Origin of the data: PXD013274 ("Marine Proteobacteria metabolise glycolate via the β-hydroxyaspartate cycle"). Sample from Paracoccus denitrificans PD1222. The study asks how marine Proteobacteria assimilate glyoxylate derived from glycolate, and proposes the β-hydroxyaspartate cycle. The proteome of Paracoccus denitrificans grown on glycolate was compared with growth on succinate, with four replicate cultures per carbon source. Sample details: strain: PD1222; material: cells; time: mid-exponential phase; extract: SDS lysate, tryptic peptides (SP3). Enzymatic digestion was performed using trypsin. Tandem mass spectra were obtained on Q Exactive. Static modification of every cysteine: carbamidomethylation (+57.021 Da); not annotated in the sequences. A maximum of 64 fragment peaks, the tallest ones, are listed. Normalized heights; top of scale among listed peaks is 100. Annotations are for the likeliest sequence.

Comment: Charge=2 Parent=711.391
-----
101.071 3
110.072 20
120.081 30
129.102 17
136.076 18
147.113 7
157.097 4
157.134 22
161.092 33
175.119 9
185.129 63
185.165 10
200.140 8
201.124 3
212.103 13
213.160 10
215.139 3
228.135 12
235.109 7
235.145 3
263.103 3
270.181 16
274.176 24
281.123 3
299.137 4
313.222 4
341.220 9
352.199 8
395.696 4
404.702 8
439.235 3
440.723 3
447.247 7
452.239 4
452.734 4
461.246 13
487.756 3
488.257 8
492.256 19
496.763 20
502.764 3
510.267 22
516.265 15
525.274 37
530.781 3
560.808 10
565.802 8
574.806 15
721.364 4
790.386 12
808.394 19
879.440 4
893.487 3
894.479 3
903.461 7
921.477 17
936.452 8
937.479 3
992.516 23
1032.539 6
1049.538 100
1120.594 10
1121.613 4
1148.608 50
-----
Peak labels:
- 161.09: y2
- 274.18: y3
- 215.14: b2
- 352.20: b3
- 439.24: b4
- 510.27: b5
- 721.36: b7
- 808.39: b8
- 404.70: b8^2+
- 921.48: b9
- 461.25: b9^2+
- 992.52: b10
- 496.76: b10^2+
- 1049.54: b11
- 525.27: b11^2+
- 1148.61: b12
- 574.81: b12^2+
- 492.26: b5-H2O
- 790.39: b8-H2O
- 395.70: b8-H2O^2+
- 903.46: b9-H2O
- 452.24: b9-H2O^2+
- 452.73: b9-NH3^2+
- 487.76: b10-H2O^2+
- 516.27: b11-H2O^2+
- 565.80: b12-H2O^2+
- 893.49: a9
- 129.10: int GV-CO
- 157.10: int GV
- 157.13: int LA-CO
- 185.13: int LA
- 185.17: int VL-CO
- 201.12: int SL
- 212.10: int PN
- 213.16: int VL
- 228.14: int AGV
- 270.18: int GVL
- 281.12: int PNS-H2O
- 299.14: int PNS
- 341.22: int LAGV
- 110.07: immonium H
Suggested sequence: ITHSAPNSLAGVLAA
Confidence: 99%
Also possible: none
Intensity explained: 81% | Bond coverage: 11 of 14 | From protein: tRNA-2-methylthio-N(6)-dimethylallyladenosine synthase (miaB, A1B8C4) | Protein positions: 431-445